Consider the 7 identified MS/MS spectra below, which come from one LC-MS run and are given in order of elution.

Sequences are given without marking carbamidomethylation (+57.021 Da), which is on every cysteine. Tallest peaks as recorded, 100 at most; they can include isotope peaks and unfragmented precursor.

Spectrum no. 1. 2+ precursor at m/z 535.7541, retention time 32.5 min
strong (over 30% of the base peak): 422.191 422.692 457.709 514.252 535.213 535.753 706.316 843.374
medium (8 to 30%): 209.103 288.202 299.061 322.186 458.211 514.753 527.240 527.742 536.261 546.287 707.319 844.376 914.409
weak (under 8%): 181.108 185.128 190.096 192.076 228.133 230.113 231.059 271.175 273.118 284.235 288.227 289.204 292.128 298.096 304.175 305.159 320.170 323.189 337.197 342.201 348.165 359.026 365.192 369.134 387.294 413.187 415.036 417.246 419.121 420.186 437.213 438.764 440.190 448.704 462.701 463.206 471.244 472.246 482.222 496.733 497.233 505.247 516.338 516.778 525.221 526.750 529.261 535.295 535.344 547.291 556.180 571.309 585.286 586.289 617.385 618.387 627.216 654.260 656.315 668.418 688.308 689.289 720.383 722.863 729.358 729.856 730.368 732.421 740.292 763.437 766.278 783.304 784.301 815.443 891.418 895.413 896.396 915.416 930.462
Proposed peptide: (+43.01)-LAHCEELR (confidence 99%)
Calculated mass: 1069.4975 Da
Bond coverage: 7 of 7
Taxon: Homo sapiens
Peak annotations: int(AH-CO) = 181.108, int(AH) = 209.103, b2 = 228.133, y2-NH3 = 271.175, y2 = 288.202, y2 M+1 = 289.204, int(HC) = 298.096, a3 = 337.197, b3 = 365.192, int(AHC) = 369.134, y6-H2O^2 = 413.187, y3 = 417.246, int(CEE) = 419.121, y6^2 = 422.191, y6^2 M+1 = 422.692, b7^2 = 448.704, y7^2 = 457.709, y7^2 M+1 = 458.211, b4 = 525.221, prec-H2O^2 = 526.750, prec-NH3^2 = 527.240, prec-NH3^2 M+1 = 527.742, y4-NH3 = 529.261, prec^2 = 535.753, y4 = 546.287, y4 M+1 = 547.291, int(HCEE) = 556.180, b5 = 654.260, y5-H2O = 688.308, y5-NH3 = 689.289, y5 = 706.316, y5 M+1 = 707.319, b6 = 783.304, b6 M+1 = 784.301, y6 = 843.374, y6 M+1 = 844.376, b7 = 896.396, y7 = 914.409, y7 M+1 = 915.416

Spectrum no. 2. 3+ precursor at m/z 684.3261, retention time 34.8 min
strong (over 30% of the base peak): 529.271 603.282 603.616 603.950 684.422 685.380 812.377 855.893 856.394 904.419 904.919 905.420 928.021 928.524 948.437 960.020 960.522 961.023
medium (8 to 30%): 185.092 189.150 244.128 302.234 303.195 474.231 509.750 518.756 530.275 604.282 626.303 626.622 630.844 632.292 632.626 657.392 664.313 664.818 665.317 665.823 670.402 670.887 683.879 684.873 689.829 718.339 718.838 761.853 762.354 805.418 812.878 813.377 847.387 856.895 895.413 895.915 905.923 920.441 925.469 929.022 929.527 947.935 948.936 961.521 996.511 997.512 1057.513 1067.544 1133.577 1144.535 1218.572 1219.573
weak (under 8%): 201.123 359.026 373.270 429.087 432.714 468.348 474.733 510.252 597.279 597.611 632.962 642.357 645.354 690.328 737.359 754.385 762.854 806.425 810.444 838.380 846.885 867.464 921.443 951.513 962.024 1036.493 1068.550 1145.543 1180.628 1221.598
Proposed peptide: (+43.01)-LSPSTSGPHSHDYLPQER (confidence 99%)
Calculated mass: 2049.9504 Da
Bond coverage: 12 of 17
Taxon: Homo sapiens
Peak annotations: b2 = 244.128, y4 = 529.271, y4 M+1 = 530.275, y16^3 = 603.282, y16^3 M+1 = 603.616, y16^3 M+2 = 603.950, y16^3 M+3 = 604.282, y10-H2O^2 = 632.292, y5 = 642.357, y11^2 = 689.829, y11^2 M+1 = 690.328, y12^2 = 718.339, y12^2 M+1 = 718.838, b14^2 = 761.853, b14^2 M+1 = 762.354, b14^2 M+2 = 762.854, y6 = 805.418, y6 M+1 = 806.425, y14^2 = 812.377, y14^2 M+1 = 812.878, y14^2 M+2 = 813.377, y15-H2O^2 = 846.885, y15-NH3^2 = 847.387, y15^2 = 855.893, y15^2 M+1 = 856.394, y15^2 M+2 = 856.895, y16-H2O^2 = 895.413, y16-H2O^2 M+1 = 895.915, y16^2 = 904.419, y16^2 M+1 = 904.919, y16^2 M+2 = 905.420, y16^2 M+3 = 905.923, y7 = 920.441, y7 M+1 = 921.443, y17^2 = 947.935, y17^2 M+1 = 948.437, y17^2 M+2 = 948.936, y8 = 1057.513, y9 = 1144.535, y9 M+1 = 1145.543

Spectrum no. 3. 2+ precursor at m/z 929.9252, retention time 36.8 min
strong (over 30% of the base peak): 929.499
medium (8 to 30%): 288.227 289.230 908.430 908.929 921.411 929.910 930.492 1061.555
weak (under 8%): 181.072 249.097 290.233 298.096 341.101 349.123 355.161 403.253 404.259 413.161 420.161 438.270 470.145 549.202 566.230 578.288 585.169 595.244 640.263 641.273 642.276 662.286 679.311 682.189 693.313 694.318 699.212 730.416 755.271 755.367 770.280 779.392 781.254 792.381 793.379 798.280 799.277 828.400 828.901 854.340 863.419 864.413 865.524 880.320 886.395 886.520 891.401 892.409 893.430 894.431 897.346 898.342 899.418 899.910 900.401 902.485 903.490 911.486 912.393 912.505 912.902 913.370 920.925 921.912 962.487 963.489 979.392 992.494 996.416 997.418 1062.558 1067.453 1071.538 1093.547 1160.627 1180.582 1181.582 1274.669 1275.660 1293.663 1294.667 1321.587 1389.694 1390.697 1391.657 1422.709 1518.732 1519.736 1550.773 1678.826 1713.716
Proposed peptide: (+43.01)-CHEDNVVVAVDSTTNR (confidence 90%)
Calculated mass: 1857.8275 Da
Bond coverage: 11 of 15
Taxon: Homo sapiens
Peak annotations: b2 = 341.101, b3 = 470.145, y5 = 578.288, b4 = 585.169, b11^2 = 641.273, b5-NH3 = 682.189, y6 = 693.313, y6 M+1 = 694.318, b5 = 699.212, b6-NH3 = 781.254, y7 = 792.381, y7 M+1 = 793.379, b6 = 798.280, b6 M+1 = 799.277, y15^2 = 828.400, y15^2 M+1 = 828.901, y8 = 863.419, b7-NH3 = 880.320, b7 = 897.346, b7 M+1 = 898.342, prec-NH3^2 = 921.411, prec-NH3^2 M+1 = 921.912, y9 = 962.487, y9 M+1 = 963.489, b8-NH3 = 979.392, b8 = 996.416, b8 M+1 = 997.418, y10 = 1061.555, y10 M+1 = 1062.558, b9 = 1067.453, y11 = 1160.627, y12 = 1274.669, y13 = 1389.694, y13 M+1 = 1390.697, y14 = 1518.732, y14 M+1 = 1519.736

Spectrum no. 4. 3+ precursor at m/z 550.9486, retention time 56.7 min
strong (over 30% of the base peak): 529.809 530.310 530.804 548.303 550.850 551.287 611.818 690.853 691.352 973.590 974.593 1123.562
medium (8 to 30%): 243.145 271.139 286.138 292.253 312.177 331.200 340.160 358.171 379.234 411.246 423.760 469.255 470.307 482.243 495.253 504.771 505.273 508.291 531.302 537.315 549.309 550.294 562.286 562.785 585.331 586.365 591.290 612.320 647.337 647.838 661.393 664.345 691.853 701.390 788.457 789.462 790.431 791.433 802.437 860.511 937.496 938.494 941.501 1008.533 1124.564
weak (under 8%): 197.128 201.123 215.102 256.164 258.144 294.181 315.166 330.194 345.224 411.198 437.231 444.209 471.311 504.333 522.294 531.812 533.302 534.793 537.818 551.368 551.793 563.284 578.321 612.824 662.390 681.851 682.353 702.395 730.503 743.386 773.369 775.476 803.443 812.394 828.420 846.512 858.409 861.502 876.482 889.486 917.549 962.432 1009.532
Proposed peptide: (+43.01)-GGLSAVDAFEIHVHR (confidence 99%)
Calculated mass: 1649.8274 Da
Bond coverage: 11 of 14
Taxon: Homo sapiens
Peak annotations: int(LS) = 201.123, int(VD) = 215.102, a3 = 243.145, int(GLS) = 258.144, b3 = 271.139, int(AVD) = 286.138, y2 = 312.177, y5^2 = 331.200, b4-H2O = 340.160, b4 = 358.171, b5-H2O = 411.198, y3 = 411.246, y7^2 = 469.255, y8^2 = 504.771, y8^2 M+1 = 505.273, y4 = 548.303, y4 M+1 = 549.309, y9^2 = 562.286, y9^2 M+1 = 562.785, y9^2 M+2 = 563.284, y10^2 = 611.818, y10^2 M+1 = 612.320, y10^2 M+2 = 612.824, y11^2 = 647.337, y11^2 M+1 = 647.838, y5 = 661.393, y5 M+1 = 662.390, y12-H2O^2 = 681.851, y12-H2O^2 M+1 = 682.353, y12^2 = 690.853, y12^2 M+1 = 691.352, y12^2 M+2 = 691.853, y6 = 790.431, y6 M+1 = 791.433, y7 = 937.496, y7 M+1 = 938.494, y8 = 1008.533, y8 M+1 = 1009.532, y9 = 1123.562, y9 M+1 = 1124.564

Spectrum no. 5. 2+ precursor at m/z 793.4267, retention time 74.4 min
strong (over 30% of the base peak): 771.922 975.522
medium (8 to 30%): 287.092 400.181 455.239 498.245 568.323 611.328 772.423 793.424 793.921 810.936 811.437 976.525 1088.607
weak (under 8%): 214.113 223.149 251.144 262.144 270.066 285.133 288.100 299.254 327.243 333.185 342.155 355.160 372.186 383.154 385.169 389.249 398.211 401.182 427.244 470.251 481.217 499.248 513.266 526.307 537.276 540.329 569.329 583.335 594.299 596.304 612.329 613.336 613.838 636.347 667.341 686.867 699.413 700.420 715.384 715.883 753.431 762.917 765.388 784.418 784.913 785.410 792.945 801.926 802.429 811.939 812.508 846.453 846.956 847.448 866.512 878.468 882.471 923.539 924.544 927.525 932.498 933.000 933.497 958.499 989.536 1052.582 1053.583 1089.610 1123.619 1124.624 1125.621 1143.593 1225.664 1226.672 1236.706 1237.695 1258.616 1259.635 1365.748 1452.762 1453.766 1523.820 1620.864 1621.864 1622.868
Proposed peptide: (+43.01)-LGFHLPLEVAYQR (confidence 99%)
Calculated mass: 1584.8413 Da
Bond coverage: 9 of 12
Taxon: Homo sapiens
Peak annotations: int(FH) = 285.133, int(GFH) = 342.155, int(GFHL) = 455.239, a4 = 470.251, b4 = 498.245, b4 M+1 = 499.248, y4 = 537.276, a5 = 583.335, b5 = 611.328, b5 M+1 = 612.329, y10^2 = 613.336, y10^2 M+1 = 613.838, y5 = 636.347, y11^2 = 686.867, y12^2 = 715.384, y12^2 M+1 = 715.883, y6 = 765.388, prec-H2O^2 = 784.418, prec-NH3^2 = 784.913, prec-NH3^2 M+1 = 785.410, prec^2 = 793.424, prec^2 M+1 = 793.921, y7 = 878.468, b8-H2O = 932.498, b8-H2O M+1 = 933.497, y8-NH3 = 958.499, y8 = 975.522, y8 M+1 = 976.525, y9 = 1088.607, y9 M+1 = 1089.610, y10 = 1225.664, y10 M+1 = 1226.672

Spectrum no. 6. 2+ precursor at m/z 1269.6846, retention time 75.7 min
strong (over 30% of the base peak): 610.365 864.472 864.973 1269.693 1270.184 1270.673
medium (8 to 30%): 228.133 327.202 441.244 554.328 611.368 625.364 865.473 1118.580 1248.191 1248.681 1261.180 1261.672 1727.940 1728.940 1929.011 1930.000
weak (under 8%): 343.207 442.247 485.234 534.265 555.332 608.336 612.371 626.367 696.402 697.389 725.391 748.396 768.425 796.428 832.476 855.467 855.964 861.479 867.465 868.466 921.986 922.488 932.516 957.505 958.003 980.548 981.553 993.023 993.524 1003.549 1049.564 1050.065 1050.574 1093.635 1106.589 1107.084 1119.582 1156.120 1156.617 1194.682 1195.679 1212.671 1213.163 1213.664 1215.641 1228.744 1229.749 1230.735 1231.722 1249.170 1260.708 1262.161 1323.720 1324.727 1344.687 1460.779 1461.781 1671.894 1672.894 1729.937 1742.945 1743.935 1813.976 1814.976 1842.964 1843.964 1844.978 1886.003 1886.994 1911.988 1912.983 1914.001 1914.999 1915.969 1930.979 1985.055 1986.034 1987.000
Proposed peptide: (+43.01)-ALVNLAADPGLHETLLAADPGLPAR (confidence 99%)
Calculated mass: 2537.3602 Da
Bond coverage: 18 of 24
Taxon: Homo sapiens
Peak annotations: b2 = 228.133, b3 = 327.202, y3 = 343.207, b4 = 441.244, b4 M+1 = 442.247, int(PGLHE) = 534.265, b5 = 554.328, b5 M+1 = 555.332, y6 = 610.365, y6 M+1 = 611.368, y6 M+2 = 612.371, b6 = 625.364, b6 M+1 = 626.367, b7 = 696.402, y7 = 725.391, y8 = 796.428, y17-H2O^2 = 855.467, y17-H2O^2 M+1 = 855.964, y17^2 = 864.472, y17^2 M+1 = 864.973, y17^2 M+2 = 865.473, y9 = 867.465, y9 M+1 = 868.466, y18^2 = 921.986, y18^2 M+1 = 922.488, y19^2 = 957.505, y19^2 M+1 = 958.003, y10 = 980.548, y10 M+1 = 981.553, y20^2 = 993.023, y20^2 M+1 = 993.524, y21^2 = 1049.564, y21^2 M+1 = 1050.065, y21^2 M+2 = 1050.574, y11 = 1093.635, y22^2 = 1106.589, y22^2 M+1 = 1107.084, y23^2 = 1156.120, y23^2 M+1 = 1156.617, y12 = 1194.682, y12 M+1 = 1195.679, y24^2 = 1212.671, y24^2 M+1 = 1213.163, y24^2 M+2 = 1213.664, b12 = 1215.641, prec-NH3^2 = 1261.180, prec-NH3^2 M+1 = 1261.672, y13 = 1323.720, y13 M+1 = 1324.727, b13 = 1344.687, y14 = 1460.779, y14 M+1 = 1461.781, b16 = 1671.894, b16 M+1 = 1672.894, y17 = 1727.940, y17 M+1 = 1728.940, y17 M+2 = 1729.937, b17 = 1742.945, b17 M+1 = 1743.935, b18 = 1813.976, b18 M+1 = 1814.976, y18 = 1842.964, y18 M+1 = 1843.964, y18 M+2 = 1844.978, b19-NH3 = 1911.988, b19-NH3 M+1 = 1912.983, y19 = 1914.001, y19 M+1 = 1914.999, b19 = 1929.011, b19 M+1 = 1930.000, y20 = 1985.055

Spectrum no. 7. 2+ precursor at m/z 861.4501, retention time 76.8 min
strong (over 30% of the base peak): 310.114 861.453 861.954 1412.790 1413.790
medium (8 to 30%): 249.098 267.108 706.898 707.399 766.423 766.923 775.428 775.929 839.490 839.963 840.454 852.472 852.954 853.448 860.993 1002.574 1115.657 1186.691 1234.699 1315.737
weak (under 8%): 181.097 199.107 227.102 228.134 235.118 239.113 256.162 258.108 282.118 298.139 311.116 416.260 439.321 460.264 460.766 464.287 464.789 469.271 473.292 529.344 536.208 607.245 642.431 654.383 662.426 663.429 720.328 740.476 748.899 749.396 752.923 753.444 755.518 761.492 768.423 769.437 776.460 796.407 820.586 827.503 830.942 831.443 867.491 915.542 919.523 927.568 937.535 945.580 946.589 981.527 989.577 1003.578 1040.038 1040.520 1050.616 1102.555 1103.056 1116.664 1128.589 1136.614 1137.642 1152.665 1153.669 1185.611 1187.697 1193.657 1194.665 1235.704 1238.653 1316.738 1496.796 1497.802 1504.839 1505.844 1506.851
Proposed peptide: (+43.01)-EHPEALSCLLLQLR (confidence 99%)
Calculated mass: 1720.8930 Da
Bond coverage: 11 of 13
Taxon: Homo sapiens
Peak annotations: int(PE-CO) = 199.107, int(PE) = 227.102, int(HP) = 235.118, a2 = 282.118, int(PEA) = 298.139, b2 = 310.114, b2 M+1 = 311.116, y3 = 416.260, y4 = 529.344, b4 = 536.208, b5 = 607.245, y5 = 642.431, y12^2 = 706.898, y12^2 M+1 = 707.399, b6 = 720.328, y6 = 755.518, y13-H2O^2 = 766.423, y13-H2O^2 M+1 = 766.923, y13^2 = 775.428, y13^2 M+1 = 775.929, prec^2 = 861.453, prec^2 M+1 = 861.954, y7 = 915.542, y8 = 1002.574, y8 M+1 = 1003.578, y9 = 1115.657, y9 M+1 = 1116.664, y10 = 1186.691, y10 M+1 = 1187.697, y11 = 1315.737, y11 M+1 = 1316.738, y12 = 1412.790, y12 M+1 = 1413.790

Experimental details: The material is from Homo sapiens. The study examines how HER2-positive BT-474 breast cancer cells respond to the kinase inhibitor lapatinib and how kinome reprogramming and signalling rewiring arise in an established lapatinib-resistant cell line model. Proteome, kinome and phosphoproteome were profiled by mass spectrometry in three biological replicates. Conditions of this sample: strain: BT-474; material: cultured breast cancer cells; extract: full proteome, hydrophilic strong anion exchange fractionation; fraction: 11. Cleavage enzyme: trypsin. Fragmented using HCD.